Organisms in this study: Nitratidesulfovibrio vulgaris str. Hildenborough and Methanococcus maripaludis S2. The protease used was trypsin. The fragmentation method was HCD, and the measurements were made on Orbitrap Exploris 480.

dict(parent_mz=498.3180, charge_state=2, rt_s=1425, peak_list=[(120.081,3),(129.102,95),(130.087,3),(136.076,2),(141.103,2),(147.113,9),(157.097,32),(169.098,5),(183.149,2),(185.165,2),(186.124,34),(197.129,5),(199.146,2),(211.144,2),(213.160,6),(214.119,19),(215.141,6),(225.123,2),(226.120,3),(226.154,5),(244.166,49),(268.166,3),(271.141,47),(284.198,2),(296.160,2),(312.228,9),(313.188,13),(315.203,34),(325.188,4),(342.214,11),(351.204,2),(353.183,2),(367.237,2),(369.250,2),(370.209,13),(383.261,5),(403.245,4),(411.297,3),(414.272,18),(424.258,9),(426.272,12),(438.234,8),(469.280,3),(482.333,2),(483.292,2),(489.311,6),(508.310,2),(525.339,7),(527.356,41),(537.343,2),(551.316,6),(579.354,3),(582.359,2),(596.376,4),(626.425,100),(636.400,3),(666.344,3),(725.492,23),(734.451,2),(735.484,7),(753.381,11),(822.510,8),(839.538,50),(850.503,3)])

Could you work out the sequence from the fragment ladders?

Precursor: m/z 498.3180; charge: 2+; neutral mass: 994.621 Da.

y ions read from the C-terminal end; the starting point is water plus a proton (19.018):
y1 147.113: +128.095 = K
y2 244.166: +97.053 = P
y3 315.203: +71.037 = A
y4 414.272: +99.069 = V
y5 527.356: +113.084 = L/I
y6 626.425: +99.069 = V
y7 725.492: +99.067 = V
y8 839.538: +114.046 = N
Going from the last y ion to the whole peptide (MH+): 156.09 = a gap that may be R, or G + V (this step gives no order)

We read the b series from the N-terminus, starting from a proton (1.007):
b 157.097: +156.090 = a gap that may be R, or G + V (this step gives no order)
b 271.141: +114.044 = N
b 370.209: +99.068 = V
b 469.280: +99.071 = V
b 582.359: +113.079 = L/I

Together the steps give [156.090]NVVLVAPK, with each open stretch written as its mass. I and L are not distinguished.

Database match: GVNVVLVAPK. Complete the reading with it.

Gap 156.090 -> GV (156.090)
Whole peptide: calculated 994.618 Da, measured 994.621.

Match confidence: high
Ions assigned:
129.10,a_2
130.09,y_1-NH3
141.10,int AP-CO
147.11,y_1
157.10,b_2
169.10,int AP
185.17,int VL-CO
186.12,int VN-CO
199.15,int VV
213.16,int VL
214.12,int VN
226.15,y_2-H2O
244.17,y_2
268.17,int VAP
271.14,b_3
284.20,int LVA
312.23,int VVL
313.19,int VNV
315.20,y_3
342.21,a_4
353.18,b_4-NH3
370.21,b_4
411.30,int VVLV
414.27,y_4
426.27,int NVVL
469.28,b_5
489.31,prec-H2O(2+)
527.36,y_5
582.36,b_6
626.43,y_6
725.49,y_7
734.45,b_8-H2O
822.51,y_8-NH3
839.54,y_8